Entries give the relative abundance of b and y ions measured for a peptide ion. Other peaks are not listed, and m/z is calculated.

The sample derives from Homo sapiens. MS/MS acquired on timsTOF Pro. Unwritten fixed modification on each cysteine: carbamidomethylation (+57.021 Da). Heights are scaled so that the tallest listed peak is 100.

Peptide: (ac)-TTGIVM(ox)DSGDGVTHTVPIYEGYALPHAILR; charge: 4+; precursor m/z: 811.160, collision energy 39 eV
706.436=100 (y6)
353.722=64 (y6 2+)
806.946=50 (y14 2+)
410.264=47 (y7 2+)
701.878=41 (y12 2+)
445.782=37 (y8 2+)
1110.642=28 (y10)
609.383=27 (y5)
819.520=26 (y7)
758.420=23 (y13 2+)
890.557=22 (y8)
472.324=22 (y4)
907.004=21 (y16 2+)
401.287=18 (y3)
1053.620=18 (y9)
856.480=18 (y15 2+)
555.825=17 (y10 2+)
1402.748=17 (y12)
776.349=16 (b7)
975.533=14 (y17 2+)
288.203=13 (y2)
620.346=12 (y11 2+)
1239.684=12 (y11)
815.375=12 (b16 2+)
1612.885=11 (y14)
1035.430=7 (b10)
1515.832=4 (y13)

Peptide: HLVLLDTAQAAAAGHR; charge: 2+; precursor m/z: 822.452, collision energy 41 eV
653.348=100 (y7)
251.150=97 (b2)
576.387=90 (b5)
463.303=86 (b4)
511.274=83 (y5)
781.406=81 (y8)
582.311=66 (y6)
691.414=59 (b6)
1181.602=57 (y12)
852.443=55 (y9)
1294.686=54 (y13)
953.491=52 (y10)
369.199=50 (y3)
1068.518=36 (y11)
1393.755=31 (y14)

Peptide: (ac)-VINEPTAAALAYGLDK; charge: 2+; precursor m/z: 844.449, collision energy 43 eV
850.467=100 (y8)
779.430=95 (y7)
921.504=85 (y9)
1093.589=56 (y11)
1190.642=53 (y12)
992.541=39 (y10)
595.309=36 (y5)
666.346=35 (y6)

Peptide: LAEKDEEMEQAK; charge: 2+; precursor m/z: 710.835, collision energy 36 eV
1107.499=100 (y9)
346.208=75 (y3)
606.292=75 (y5)
686.336=71 (b6)
1236.541=63 (y10)
815.378=61 (b7)
1307.578=48 (y11)
1075.461=46 (b9)
979.404=42 (y8)
557.293=39 (b5)
864.377=35 (y7)
735.334=25 (y6)